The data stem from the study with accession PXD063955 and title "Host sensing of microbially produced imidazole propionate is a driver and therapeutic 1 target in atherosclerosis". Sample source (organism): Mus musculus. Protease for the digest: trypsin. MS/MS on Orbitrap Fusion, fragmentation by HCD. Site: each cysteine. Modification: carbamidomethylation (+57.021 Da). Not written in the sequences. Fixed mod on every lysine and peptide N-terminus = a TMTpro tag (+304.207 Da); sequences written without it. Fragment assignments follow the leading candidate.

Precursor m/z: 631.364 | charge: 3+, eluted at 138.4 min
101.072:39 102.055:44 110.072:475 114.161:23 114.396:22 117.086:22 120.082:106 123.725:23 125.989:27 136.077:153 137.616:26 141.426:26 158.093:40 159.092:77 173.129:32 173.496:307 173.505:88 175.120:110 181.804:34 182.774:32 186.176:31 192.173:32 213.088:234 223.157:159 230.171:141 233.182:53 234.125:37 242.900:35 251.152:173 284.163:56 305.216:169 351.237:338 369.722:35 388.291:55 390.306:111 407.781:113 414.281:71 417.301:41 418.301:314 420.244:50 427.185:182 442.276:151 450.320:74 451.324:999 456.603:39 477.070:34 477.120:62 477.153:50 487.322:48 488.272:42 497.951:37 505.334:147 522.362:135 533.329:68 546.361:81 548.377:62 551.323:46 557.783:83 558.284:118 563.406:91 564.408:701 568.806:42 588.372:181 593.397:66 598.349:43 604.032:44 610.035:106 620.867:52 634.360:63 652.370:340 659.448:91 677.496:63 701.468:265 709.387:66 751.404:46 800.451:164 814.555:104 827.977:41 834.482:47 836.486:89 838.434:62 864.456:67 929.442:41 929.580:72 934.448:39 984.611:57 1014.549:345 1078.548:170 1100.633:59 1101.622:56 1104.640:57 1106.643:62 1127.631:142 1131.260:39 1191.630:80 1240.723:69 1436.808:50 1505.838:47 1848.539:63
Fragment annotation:
mz,ion
451.324,y1+
564.408,y2+
701.468,y3+
351.237,y3++
814.555,y4+
407.781,y4++
929.580,y5+
1240.723,y8+
620.867,y8++
418.301,b1+
505.334,b2+
652.370,b3+
864.456,b5+
1078.548,b7+
1191.630,b8+
487.322,b2-H2O+
588.372,b3-CH4SO+
634.360,b3-H2O+
800.451,b5-CH4SO+
1014.549,b7-CH4SO+
1127.631,b8-CH4SO+
390.306,a1+
610.035,precursor-CH4SO+++
213.088,int(PD)
223.157,int(LH-CO)
251.152,int(LH)
427.185,int(PDVD)
110.072,immonium H
305.216,whole tag
Match: ISM(ox)PDVDLHIK
Estimated probability: 50%
Lower-ranked matches: ISM(ox)PDVDLHLK (prob. 50%)
The sequence fits with Ile and with Leu.